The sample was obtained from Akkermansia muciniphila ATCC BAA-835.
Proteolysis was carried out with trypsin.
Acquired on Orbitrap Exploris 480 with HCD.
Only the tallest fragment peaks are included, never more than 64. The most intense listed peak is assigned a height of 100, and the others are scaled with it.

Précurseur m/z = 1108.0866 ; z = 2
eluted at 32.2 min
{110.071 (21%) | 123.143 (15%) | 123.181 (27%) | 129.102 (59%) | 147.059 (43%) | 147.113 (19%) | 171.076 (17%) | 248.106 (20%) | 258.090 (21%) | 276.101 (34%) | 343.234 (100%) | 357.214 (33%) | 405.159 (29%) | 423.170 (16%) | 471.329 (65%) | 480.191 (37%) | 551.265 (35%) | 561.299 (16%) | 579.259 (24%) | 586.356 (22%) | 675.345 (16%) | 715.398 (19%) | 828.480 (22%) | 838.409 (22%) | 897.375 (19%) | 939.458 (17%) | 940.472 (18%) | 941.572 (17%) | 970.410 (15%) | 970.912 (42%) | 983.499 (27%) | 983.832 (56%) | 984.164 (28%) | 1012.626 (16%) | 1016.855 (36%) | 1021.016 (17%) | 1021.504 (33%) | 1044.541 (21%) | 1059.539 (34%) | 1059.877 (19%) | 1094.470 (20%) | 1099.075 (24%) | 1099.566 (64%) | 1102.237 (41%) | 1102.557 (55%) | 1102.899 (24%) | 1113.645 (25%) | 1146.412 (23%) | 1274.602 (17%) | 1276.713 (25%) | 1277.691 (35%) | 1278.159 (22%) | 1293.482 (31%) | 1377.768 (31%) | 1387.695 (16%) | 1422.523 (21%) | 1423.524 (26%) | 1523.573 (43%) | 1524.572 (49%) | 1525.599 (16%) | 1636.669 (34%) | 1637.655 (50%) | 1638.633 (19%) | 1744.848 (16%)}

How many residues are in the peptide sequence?
It has 19 residues.

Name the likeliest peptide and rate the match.
KLDGFNYTYTALLEDKPVK
Reliability: 99%

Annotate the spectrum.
{"343.234": "y3", "471.329": "y4", "1099.566": "prec-17^2+", "129.102": "y1-18", "357.214": "b3", "1377.768": "y12", "1276.713": "y11", "1113.645": "y10", "1099.075": "prec-18^2+", "586.356": "y5", "838.409": "b7", "828.480": "y7", "715.398": "y6", "147.113": "y1", "1274.602": "b11", "939.458": "b8", "941.572": "y8", "675.345": "b6", "1387.695": "b12", "561.299": "b5", "1744.848": "b15"}

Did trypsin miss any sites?
1: after K1.

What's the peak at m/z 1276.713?
The peak at m/z 1276.713 comes from y11, that is, the last 11 residues (YTALLEDKPVK), charge 1+.